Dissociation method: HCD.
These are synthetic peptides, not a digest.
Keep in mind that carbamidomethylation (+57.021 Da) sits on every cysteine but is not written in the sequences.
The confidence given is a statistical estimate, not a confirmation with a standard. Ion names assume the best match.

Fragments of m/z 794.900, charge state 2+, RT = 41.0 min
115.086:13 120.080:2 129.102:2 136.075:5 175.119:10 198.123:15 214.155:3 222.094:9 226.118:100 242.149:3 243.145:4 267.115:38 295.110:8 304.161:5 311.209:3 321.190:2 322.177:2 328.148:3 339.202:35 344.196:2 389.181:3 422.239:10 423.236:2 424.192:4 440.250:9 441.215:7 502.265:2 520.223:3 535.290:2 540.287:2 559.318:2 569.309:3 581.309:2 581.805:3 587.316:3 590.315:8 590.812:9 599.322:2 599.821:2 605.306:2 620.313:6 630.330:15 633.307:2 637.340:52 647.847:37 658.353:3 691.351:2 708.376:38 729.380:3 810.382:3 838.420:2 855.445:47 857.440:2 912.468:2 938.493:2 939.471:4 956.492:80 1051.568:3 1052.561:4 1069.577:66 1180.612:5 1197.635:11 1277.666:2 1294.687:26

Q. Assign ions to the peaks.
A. y1+ +R (175.119) | y2+ +E (304.161) | y3+ +H (441.215) | y4+ +V (540.287) | y5+ +P (637.340) | y6+ +A (708.376) | y7+ +F (855.445) | y8+ +T (956.492) | y9+ +L (1069.577) | y9++ (535.290) | y10+ +Q (1197.635) | y10++ (599.322) | y11+ +P (1294.687) | y11++ (647.847) | y12++ +Y (729.380) | b2+ +MY (295.110) | b4+ +PQ (520.223) | b5+ +L (633.307) | y3-NH3+ (424.192) | y5-NH3+ (620.313) | y6-NH3+ (691.351) | y7-NH3+ (838.420) | y8-NH3+ (939.471) | y9-H2O+ (1051.568) | y10-NH3+ (1180.612) | y10-H2O++ (590.315) | y10-NH3++ (590.812) | y11-NH3+ (1277.666) | a2+ (267.115) | a5+ (605.306) | int. PQ-CO (198.123) | int. QL-CO (214.155) | int. PQ (226.118) | int. QL (242.149) | int. PQL (339.202) | int. YPQ (389.181) | int. PQLT (440.250) | int. YPQL (502.265) | int. PQLTF (587.316) | int. PQLTFA (658.353) | Imm-F (120.080) | Imm-Y (136.075) | y10++ 13C (599.821)

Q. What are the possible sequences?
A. MYPQLTFAPVHER - 0.99

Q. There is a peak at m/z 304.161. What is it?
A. That's y2+ at m/z 304.161, in other words the last 2 residues (ER), charge 1+.

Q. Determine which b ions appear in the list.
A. b2, b4 and b5.

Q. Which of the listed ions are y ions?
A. y1, y2, y3, y4, y5, y6, y7, y8, y9, y10, y11 and y12.